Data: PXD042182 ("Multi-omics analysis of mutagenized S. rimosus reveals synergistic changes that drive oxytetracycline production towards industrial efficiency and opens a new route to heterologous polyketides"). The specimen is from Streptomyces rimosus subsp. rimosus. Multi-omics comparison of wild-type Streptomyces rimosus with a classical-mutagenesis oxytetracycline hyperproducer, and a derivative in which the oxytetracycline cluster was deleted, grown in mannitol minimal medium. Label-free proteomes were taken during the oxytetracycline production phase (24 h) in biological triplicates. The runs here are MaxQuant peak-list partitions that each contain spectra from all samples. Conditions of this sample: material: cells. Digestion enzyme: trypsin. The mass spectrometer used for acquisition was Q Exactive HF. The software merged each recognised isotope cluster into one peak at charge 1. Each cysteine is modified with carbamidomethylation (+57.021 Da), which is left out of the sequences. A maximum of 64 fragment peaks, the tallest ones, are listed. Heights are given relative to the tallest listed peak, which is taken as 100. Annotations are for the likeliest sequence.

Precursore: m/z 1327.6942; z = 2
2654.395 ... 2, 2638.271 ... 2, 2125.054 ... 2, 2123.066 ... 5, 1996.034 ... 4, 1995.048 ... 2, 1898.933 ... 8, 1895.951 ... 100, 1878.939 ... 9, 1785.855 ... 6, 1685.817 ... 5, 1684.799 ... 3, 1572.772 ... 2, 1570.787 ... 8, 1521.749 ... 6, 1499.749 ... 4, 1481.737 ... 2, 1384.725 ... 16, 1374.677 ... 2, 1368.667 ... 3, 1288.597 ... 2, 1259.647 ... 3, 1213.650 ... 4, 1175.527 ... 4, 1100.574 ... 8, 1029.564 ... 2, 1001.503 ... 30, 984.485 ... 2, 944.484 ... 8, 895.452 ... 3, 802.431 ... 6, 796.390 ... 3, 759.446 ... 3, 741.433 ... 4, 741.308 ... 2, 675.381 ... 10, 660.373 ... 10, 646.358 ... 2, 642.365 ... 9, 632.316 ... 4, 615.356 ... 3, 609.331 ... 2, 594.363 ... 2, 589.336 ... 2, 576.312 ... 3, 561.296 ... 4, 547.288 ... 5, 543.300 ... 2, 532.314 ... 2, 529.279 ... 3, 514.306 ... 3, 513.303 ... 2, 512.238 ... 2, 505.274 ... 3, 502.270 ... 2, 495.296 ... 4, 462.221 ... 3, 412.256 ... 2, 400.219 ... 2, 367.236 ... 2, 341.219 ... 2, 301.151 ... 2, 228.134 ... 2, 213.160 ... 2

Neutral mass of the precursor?
Neutral mass = 2 × (m/z − 1.00728) = 2653.374 Da.

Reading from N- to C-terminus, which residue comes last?
R (arginine).

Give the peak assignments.
505.274 = y4, 576.312 = y5, 675.381 = y6, 944.484 = y9, 1001.503 = y10, 1100.574 = y11, 1213.650 = y12, 1384.725 = y14, 1499.749 = y15, 1570.787 = y16, 1685.817 = y17, 1895.951 = y19, 2123.066 = y22, 213.160 = b2, 532.314 = b5, 589.336 = b6, 660.373 = b7, 759.446 = b8, 984.485 = y10-NH3, 1481.737 = y15-H2O, 1878.939 = y19-NH3, 514.306 = b5-H2O, 642.365 = b7-H2O, 741.433 = b8-H2O, 2654.395 = prec, 228.134 = internal NL, 301.151 = internal ATQ, 367.236 = internal LVGP, 400.219 = internal VATQ, 512.238 = internal PLDAD

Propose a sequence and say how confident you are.
  LVFTAGAVPLDADGNLVGPGDVATQTR: 99%

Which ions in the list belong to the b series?
b2, b5, b6, b7 and b8.

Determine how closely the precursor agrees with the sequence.
The mass error is +1.0 ppm, as the calculated m/z is 1327.6928.

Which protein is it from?
Enamine/imine deaminase (yabJ1, A0ABY3YY38), residues 28 to 54.

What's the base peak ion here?
Ion: y19. m/z: 1895.951. Corresponds to the last 19 residues (PLDADGNLVGPGDVATQTR), charge 1+.